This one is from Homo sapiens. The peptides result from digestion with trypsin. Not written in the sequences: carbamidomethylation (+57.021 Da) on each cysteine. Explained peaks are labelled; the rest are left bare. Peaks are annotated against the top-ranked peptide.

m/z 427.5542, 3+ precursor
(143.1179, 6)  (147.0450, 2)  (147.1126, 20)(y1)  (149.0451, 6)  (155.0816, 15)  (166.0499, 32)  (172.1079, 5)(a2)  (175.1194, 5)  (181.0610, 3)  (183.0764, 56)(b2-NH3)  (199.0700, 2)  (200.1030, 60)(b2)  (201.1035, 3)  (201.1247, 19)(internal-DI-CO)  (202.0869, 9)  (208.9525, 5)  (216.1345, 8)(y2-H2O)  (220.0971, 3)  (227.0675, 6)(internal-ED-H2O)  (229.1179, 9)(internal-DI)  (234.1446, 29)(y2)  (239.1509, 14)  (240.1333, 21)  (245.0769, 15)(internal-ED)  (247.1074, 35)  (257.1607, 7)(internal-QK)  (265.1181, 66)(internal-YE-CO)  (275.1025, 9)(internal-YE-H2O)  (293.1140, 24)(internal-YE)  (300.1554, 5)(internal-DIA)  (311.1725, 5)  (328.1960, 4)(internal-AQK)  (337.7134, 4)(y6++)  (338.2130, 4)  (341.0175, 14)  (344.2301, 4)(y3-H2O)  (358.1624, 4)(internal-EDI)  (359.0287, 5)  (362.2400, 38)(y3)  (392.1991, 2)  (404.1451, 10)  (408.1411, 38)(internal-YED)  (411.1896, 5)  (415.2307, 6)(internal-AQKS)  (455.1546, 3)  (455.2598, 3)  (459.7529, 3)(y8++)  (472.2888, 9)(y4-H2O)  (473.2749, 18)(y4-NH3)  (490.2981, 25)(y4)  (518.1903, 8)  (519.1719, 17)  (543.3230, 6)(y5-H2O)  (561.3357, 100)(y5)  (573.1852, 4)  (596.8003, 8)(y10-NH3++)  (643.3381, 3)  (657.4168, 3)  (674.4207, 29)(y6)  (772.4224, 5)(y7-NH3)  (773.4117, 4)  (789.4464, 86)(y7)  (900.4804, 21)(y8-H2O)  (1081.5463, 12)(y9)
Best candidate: AQYEDIAQKSK
Confidence: very high, 99%
Mods: none | Formula: C55H89N15O20 | Calculated mass: 1279.6408 Da | Mass error: -0.0 ppm | Bond coverage: 9 of 10 | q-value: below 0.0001 | Protein match: Keratin, type II cytoskeletal 1 (KRT1, P04264) | Protein positions: 356-366 | Organism: Homo sapiens | Residues the ladder does not order: A1-Q2